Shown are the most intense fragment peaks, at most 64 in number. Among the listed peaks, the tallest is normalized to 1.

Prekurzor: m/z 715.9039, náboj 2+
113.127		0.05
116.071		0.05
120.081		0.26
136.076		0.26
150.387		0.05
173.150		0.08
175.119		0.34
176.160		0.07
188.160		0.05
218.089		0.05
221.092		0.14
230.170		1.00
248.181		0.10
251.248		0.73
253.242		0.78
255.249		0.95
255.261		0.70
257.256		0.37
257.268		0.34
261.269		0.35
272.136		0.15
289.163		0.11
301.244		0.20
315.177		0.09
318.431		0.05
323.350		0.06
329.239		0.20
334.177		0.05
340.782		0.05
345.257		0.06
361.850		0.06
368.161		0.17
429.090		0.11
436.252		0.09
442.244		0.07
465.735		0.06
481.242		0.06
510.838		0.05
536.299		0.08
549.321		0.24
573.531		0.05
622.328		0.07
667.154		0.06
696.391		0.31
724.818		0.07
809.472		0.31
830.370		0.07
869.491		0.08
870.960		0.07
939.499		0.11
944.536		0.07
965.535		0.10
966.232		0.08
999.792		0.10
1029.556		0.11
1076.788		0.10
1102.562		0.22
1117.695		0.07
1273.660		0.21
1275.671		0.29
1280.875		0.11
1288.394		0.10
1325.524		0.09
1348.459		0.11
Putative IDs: {"[TMT6plex]-VYGFLYGINR": "high"}
Formula: C66[13C]4H104N15[15N]O16 | Mass error: +0.8 ppm | Share of listed intensity explained: 36% | Protein: Glycine N-acyltransferase-like protein (A0A3Q2GAQ9) | Observed mass: 1429.793 Da | Order taken from the database: Y6-G7
Fragment ions:
175.12	y1
289.16	y2
622.33	y5
939.50	y8
1102.56	y9
329.24	b1
549.32	b3
696.39	b4
809.47	b5
1029.56	b7
272.14	y2-NH3
442.24	y4-NH3
301.24	a1
334.18	int(LYG)
368.16	int(YGF)
481.24	int(YGFL)
120.08	immonium F
136.08	immonium Y
230.17	intact tag

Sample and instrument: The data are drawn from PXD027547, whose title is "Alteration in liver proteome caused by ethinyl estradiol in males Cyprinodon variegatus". The specimen is from Cyprinodon variegatus. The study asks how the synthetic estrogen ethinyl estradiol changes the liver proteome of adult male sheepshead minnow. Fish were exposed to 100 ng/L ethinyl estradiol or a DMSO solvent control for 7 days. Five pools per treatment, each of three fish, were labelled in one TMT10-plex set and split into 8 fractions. Conditions of this sample: run type: fraction series; material: liver; sex: male; TMT mix: 5 ethinyl estradiol 100 ng/L pools and 5 solvent control (DMSO) pools; time: 7 days exposure. The proteins were cleaved with trypsin. What were the spectra measured on? LTQ Orbitrap Elite.